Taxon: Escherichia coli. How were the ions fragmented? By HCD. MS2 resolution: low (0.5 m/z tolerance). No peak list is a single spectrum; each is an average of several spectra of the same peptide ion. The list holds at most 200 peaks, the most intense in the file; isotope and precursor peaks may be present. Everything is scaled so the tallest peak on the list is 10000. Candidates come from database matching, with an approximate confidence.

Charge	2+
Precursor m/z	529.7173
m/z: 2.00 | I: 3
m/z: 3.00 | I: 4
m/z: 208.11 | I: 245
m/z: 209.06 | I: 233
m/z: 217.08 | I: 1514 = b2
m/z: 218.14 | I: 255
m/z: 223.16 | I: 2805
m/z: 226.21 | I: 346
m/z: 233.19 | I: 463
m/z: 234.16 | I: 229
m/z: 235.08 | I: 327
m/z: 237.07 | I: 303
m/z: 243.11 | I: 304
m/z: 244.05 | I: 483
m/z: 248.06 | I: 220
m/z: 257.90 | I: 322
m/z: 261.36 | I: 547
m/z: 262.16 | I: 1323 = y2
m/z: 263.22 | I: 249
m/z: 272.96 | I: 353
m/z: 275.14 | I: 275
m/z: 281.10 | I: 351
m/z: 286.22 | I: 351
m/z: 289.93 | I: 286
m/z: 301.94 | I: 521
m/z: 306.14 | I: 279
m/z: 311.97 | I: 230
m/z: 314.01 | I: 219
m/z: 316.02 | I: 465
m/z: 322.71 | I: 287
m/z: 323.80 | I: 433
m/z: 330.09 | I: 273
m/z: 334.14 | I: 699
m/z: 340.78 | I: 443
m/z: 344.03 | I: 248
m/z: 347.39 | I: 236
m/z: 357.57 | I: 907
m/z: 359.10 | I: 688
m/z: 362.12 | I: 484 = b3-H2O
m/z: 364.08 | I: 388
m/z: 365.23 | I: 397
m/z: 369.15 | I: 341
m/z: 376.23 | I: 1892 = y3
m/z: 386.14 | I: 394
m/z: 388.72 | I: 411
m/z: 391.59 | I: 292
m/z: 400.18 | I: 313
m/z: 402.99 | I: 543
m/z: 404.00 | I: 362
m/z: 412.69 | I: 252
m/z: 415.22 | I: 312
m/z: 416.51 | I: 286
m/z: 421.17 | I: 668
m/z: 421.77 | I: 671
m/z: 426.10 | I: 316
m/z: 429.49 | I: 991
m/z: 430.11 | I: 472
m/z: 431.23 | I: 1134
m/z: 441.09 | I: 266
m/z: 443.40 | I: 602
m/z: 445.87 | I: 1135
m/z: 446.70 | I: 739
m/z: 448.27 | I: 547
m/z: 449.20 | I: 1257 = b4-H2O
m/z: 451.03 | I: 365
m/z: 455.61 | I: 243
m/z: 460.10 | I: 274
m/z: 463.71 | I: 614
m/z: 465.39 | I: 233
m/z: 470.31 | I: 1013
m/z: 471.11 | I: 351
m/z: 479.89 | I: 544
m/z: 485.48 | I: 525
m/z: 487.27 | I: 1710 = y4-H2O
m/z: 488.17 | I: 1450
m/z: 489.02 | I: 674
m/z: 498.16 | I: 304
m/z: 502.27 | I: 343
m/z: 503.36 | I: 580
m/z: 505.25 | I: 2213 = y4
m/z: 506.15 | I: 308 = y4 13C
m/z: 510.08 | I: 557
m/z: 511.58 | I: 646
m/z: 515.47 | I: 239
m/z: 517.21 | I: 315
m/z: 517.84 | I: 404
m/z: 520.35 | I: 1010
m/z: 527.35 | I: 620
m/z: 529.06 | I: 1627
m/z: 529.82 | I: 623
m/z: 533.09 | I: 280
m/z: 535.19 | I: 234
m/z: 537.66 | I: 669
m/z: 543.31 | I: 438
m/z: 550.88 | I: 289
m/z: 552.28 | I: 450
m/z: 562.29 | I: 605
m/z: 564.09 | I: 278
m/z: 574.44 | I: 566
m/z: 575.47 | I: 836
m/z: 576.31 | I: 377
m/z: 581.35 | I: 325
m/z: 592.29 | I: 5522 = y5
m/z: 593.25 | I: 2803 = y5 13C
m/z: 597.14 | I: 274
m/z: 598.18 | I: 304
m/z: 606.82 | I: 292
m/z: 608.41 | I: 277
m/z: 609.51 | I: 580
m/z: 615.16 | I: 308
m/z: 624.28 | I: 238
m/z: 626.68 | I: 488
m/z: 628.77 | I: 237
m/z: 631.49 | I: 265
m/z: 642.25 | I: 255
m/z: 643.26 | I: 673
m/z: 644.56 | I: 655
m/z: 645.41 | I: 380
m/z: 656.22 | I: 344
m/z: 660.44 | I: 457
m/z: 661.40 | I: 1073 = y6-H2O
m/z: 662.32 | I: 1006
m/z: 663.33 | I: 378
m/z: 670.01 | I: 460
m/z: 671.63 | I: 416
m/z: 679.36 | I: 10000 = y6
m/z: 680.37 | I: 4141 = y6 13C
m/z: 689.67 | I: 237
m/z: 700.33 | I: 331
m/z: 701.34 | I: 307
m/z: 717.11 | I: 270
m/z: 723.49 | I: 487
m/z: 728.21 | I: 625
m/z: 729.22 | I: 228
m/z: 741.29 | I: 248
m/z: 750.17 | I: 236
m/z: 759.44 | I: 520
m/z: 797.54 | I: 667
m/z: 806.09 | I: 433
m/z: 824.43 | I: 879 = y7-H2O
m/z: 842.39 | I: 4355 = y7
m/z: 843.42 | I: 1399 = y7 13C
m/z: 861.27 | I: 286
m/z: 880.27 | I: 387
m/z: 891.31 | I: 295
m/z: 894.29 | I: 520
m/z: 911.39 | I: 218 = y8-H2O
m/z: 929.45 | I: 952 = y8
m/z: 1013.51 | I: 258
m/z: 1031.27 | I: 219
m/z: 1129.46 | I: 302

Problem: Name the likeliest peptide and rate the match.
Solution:
#1 ESYSSENDK [99%]

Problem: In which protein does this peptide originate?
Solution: T-protein (tyrA, P07023), residues 81 to 89.

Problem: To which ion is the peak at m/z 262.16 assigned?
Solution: m/z 262.16 is due to y2, that is, the last 2 residues (DK), charge 1+.

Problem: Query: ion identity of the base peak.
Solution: m/z 679.36 is identified as y6, representing the last 6 residues (SSENDK), charge 1+.